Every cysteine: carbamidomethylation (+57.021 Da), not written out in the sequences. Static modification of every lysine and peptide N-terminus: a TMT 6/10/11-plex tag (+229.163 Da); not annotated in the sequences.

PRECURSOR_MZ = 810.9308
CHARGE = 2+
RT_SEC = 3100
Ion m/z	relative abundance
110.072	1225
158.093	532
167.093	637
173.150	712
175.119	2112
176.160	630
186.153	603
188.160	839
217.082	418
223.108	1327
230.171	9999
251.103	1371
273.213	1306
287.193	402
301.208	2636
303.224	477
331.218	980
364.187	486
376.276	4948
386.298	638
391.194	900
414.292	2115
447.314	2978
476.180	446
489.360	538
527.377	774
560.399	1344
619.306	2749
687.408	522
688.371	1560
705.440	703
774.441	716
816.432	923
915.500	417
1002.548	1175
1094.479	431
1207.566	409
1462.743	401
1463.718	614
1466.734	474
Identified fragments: 175.119 y1 +R; 391.194 y3 +SE; 619.306 y5 +VE; 1094.479 y9; 1207.566 y10 +I; 301.208 b1 +A; 414.292 b2 +I; 527.377 b3 +I; 687.408 b4 +C; 774.441 b5 +S; 1002.548 b7 +ID; 158.093 y1-17; 273.213 a1; 386.298 a2; 476.180 CSID internal; 230.171 intact tag
Best hit: AIICSIDVESER
Assignment confidence: 0.99
Other candidates: none close
Formula: C65[13C]4H118N17[15N]O24S
Cleavages seen: 8 of 11
Source protein: Supervillin (Svil, Q8K4L3)
Protein positions: 447-458
Organism: Mus musculus
Observed mass: 1619.847 Da
Residues whose order the peaks leave open: I6-D7, V8-E9, S10-E11
Probable second peptide in the scan: TLEDQVSELK/2 at m/z 810.47, with 376.276 y1; 489.360 y2; 688.371 b4; 705.440 y4; 816.432 b5; 915.500 b6

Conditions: Origin (species): Mus musculus. Sample conditions: material: skeletal muscle. The enzyme used for digestion was trypsin. Measurements were performed with Q Exactive HF as the instrument.